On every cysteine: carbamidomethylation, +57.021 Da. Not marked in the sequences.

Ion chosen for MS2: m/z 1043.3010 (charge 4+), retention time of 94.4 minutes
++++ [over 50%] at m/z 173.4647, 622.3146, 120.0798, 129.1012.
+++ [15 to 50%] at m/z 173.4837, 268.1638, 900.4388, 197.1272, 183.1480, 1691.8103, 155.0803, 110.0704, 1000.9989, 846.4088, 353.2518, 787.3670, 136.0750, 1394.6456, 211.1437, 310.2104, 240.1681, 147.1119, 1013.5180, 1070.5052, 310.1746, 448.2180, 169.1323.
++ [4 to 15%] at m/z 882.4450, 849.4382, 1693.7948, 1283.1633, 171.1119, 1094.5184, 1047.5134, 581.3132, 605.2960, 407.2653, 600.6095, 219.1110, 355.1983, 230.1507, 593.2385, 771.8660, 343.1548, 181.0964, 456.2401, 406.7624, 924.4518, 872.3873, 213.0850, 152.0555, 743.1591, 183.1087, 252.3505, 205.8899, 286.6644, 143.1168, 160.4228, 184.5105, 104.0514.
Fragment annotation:
y1+ +K: 147.1119
y2+ +Y: 310.1746
y5+ +PTN: 622.3146
y8+ +GGI: 849.4382
y10+ +NM: 1094.5184
y12+ +HY: 1394.6456
y15+ +PTV: 1691.8103
y15++: 846.4088
y18++ +PVL: 1000.9989
b2+ +LP: 211.1437
b3+ +G: 268.1638
b9+: 900.4388
b10+ +I: 1013.5180
y1-H2O+: 129.1012
y5-NH3+: 605.2960
a2+: 183.1480
a3+: 240.1681
int. GI-CO: 143.1168
int. PG: 155.0803
int. PV-CO: 169.1323
int. GI: 171.1119
int. PV: 197.1272
int. FA: 219.1110
int. TK: 230.1507
int. IPV: 310.2104
int. KEP: 355.1983
int. PIPV: 407.2653
int. TKEP: 456.2401
Imm-M: 104.0514
Imm-H: 110.0704
Imm-F: 120.0798
Imm-Y: 136.0750
Match: LPGISETAMIFAGVDVTKEPIPVLPTVHYNMGGIPTNYK
How sure: very likely, 90%
Formula: C191H301N45O55S2 | Calculated mass: 4169.1581 Da | Error: +4.0 ppm | Share of listed intensity explained: 62% | Bonds covered: 12 of 38 | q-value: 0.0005 | Organism: Homo sapiens | Order not shown by the fragments: L1-P2, I4-M9, F11-I21, P22-L24, P25-V27, H28-Y29, N30-M31, G32-I34, P35-N37

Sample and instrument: The biological source of the sample is Homo sapiens. The sample: material: brain, frontal cortex; hemisphere: right; extract: TiO2 phosphopeptide enrichment. Digested with trypsin. MS instrument: Orbitrap Fusion | fragmentation: HCD.